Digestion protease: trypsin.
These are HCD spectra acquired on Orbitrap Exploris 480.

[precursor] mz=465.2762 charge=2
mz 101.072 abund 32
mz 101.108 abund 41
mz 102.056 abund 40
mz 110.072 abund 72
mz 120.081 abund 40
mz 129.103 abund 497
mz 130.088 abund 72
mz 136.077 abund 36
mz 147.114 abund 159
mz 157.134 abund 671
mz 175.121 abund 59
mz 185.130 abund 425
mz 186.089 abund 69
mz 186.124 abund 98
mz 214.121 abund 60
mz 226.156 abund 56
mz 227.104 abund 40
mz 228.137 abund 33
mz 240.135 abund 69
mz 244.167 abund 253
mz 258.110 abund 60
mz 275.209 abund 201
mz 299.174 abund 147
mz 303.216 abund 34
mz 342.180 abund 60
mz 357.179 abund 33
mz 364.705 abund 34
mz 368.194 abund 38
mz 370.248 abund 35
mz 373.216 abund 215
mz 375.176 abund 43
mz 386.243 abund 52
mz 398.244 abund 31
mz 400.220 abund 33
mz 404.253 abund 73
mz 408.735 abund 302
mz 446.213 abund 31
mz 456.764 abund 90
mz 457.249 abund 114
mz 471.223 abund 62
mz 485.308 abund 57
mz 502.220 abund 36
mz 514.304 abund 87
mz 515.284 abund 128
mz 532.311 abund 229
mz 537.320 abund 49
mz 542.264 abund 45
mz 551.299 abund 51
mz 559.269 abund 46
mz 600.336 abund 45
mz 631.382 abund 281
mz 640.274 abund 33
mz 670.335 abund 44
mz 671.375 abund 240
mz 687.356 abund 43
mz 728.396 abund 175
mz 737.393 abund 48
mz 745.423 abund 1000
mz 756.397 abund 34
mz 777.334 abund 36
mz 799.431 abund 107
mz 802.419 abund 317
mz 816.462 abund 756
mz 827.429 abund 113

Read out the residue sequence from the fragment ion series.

A precursor at m/z 465.2762 with charge 2+ means a neutral mass of 928.538 Da.

y ladder, read from the C-terminal end, beginning with water plus a proton (19.018):
y1 147.114: +128.096 = K
y2 275.209: +128.095 = K
y3 404.253: +129.044 = E
y4 532.311: +128.058 = Q
y5 631.382: +99.071 = V
y6 745.423: +114.041 = N
y7 816.462: +71.039 = A
Remainder from the last y ion to MH+: 113.08 = L/I

b ions read from the N-terminal end; the starting point is a proton (1.007):
b2 185.130: +184.123 = a gap that may be A + L/I (this step gives no order)
b3 299.174: +114.044 = N
b4 398.244: +99.070 = V

It matches LANVQEKK, which is 928.534 Da by calculation. These steps cannot tell L from I.

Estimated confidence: secure, 99%
Annotation: 101.072 [imm(Q)], 101.108 [imm(K)], 102.056 [imm(E)], 129.103 [y1-H2O+], 130.088 [y1-NH3+], 147.114 [y1+], 157.134 [a2+], 185.130 [b2+], 186.089 [AN internal], 186.124 [NV-CO internal], 214.121 [NV internal], 228.137 [VQ internal], 258.110 [QE internal], 275.209 [y2+], 299.174 [b3+], 342.180 [NVQ internal], 357.179 [VQE internal], 364.705 [y6-NH3++], 370.248 [a4+], 373.216 [y6++], 386.243 [y3-H2O+], 398.244 [b4+], 400.220 [y7-NH3++], 404.253 [y3+], 408.735 [y7++], 456.764 [precursor-NH3++], 471.223 [NVQE internal], 514.304 [y4-H2O+], 515.284 [y4-NH3+], 532.311 [y4+], 631.382 [y5+], 728.396 [y6-NH3+], 745.423 [y6+], 799.431 [y7-NH3+], 816.462 [y7+]